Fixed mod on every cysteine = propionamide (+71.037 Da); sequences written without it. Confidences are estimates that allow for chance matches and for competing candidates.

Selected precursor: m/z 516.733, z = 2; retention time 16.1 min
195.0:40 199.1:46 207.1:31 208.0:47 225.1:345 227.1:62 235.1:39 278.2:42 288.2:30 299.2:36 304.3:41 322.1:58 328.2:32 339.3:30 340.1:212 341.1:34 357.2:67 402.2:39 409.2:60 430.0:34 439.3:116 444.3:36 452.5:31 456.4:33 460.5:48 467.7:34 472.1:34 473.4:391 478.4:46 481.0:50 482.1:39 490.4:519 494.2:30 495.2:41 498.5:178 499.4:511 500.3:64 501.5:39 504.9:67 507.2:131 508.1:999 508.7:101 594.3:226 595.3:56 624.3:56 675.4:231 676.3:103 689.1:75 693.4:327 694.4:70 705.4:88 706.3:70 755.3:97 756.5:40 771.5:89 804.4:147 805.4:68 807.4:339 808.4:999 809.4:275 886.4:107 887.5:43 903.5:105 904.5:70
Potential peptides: {"SHDVGQMMK": "99%"}
Share of listed intensity explained: 56% | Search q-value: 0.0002 | Order not fixed by the main ion series: G5-Q6
Marked peaks: p-H2O^2+ (508.1), y7 (808.4), y8^2+ (473.4), b2 (225.1), y6 (693.4), y7 isotope (809.4), y6-H2O (675.4), y5 (594.3), b3 (340.1), b4 (439.3), b8 (886.4), b7 (755.3), y6 isotope (694.4), y3 (409.2), b3-H2O (322.1), b6 (624.3), y5 isotope (595.3), b8 isotope (887.5), y2 (278.2), b7 isotope (756.5), b2-H2O (207.1)

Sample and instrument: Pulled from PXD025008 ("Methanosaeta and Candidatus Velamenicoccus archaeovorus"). The sample: run type: fraction series; organism: Methanosaeta and Candidatus Velamenicoccus archaeovorus (enrichment culture); material: cells; medium: methanogenic medium with limonene as carbon source; extract: 10 000 S pellet (10kS cells); fraction: gel slice 04. Protein digestion was performed with trypsin. MS instrument: LTQ Orbitrap Velos | fragmentation: CID. Expect fragment mass errors of up to 0.5 m/z.